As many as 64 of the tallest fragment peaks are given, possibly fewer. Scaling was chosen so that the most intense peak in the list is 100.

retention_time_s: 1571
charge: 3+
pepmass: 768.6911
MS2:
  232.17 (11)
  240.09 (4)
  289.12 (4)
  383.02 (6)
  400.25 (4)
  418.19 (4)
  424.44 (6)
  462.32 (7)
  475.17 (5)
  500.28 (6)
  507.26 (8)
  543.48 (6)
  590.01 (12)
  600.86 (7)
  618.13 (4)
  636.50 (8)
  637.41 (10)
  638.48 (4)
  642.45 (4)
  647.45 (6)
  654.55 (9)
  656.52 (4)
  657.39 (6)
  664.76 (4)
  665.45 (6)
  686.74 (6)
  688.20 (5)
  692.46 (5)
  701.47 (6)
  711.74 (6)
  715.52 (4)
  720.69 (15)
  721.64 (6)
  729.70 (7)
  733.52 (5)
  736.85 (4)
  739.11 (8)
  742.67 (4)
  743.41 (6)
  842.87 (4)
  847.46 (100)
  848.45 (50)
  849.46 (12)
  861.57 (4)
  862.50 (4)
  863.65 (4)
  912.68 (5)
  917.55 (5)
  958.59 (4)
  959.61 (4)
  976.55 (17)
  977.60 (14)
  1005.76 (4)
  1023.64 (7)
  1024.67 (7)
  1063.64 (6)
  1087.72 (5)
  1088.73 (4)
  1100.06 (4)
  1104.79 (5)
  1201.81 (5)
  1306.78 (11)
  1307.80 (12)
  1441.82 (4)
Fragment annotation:
- 462.32: y4
- 847.46: y7 +PC(cam)Q
- 976.55: y8 +E
- 1024.67: y17^2
- 654.55: b6
- 912.68: b8 +EE
- 600.86: b10^2 +QC(cam)
- 636.50: b6-H2O
- 637.41: b6-NH3
- 638.48: b6-NH3 isotope
- 848.45: y7 isotope
- 977.60: y8 isotope
Top hit: QKVGQLEEQC(cam)QEPC(cam)QDTVK, probability 99%
Modified residues: carbamidomethylation on C10 and carbamidomethylation on C14
Calculated mass: 2303.0522 Da
Precursor mass error: -0.3 ppm
Bond coverage: 7 of 18
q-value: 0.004
Observed mass: 2303.051 Da
Residues the ladder does not order: Q1-K2, V3-L6, Q9-C10, P13-Q15, D16-K19

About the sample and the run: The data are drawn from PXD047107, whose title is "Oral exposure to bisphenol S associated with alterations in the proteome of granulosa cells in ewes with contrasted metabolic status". In terms of species, the sample is from Ovis aries. Sample conditions: strain: Ile-de-France; material: granulosa cells from preovulatory follicles; fraction: gel band 1. Proteolysis: trypsin. The experiment used LTQ Orbitrap Velos as its mass spectrometer. Fragments were measured at unit resolution, so match them within 0.5 m/z.